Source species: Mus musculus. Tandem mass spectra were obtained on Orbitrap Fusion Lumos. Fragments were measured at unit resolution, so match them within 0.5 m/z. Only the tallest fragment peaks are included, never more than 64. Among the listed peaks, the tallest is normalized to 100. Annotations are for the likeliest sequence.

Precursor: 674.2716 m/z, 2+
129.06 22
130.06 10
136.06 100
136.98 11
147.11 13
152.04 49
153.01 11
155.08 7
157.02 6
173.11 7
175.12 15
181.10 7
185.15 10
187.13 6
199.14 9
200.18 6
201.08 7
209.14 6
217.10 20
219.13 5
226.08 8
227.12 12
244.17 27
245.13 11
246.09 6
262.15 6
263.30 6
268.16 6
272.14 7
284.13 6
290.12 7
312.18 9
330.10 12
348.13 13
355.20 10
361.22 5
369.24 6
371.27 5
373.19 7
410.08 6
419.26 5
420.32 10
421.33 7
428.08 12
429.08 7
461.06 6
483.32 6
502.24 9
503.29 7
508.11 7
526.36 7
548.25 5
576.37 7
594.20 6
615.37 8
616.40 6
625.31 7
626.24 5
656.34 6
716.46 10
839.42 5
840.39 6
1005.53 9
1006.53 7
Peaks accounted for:
- 147.11: y1 +K
- 244.17: y2 +P
- 373.19: y3 +E
- 502.24: y4 +E
- 615.37: y5 +L
- 716.46: y6 +T
- 245.13: b2 +DE
- 129.06: y1-H2O
- 226.08: y2-H2O
- 355.20: y3-H2O
- 1005.53: y9-H3PO4
- 284.13: b3-H2O
- 371.27: b4-H3PO4
- 217.10: a2
- 227.12: b2-H2O or y2-NH3
- 136.06: imm. Y
Likeliest peptide: DEGS[Phospho]YTLEEPK, 0.90 / DEGSYT[Phospho]LEEPK, 0.05
The site of the modification is ambiguous.
Modifications: phosphorylation on S4; Error: +0.5 ppm; Backbone bonds with an ion: 7 of 10; Source protein: Syndecan-3 (Sdc3, Q64519); Residues: 415-425; Residues the ladder does not order: D1-E2, G3-Y5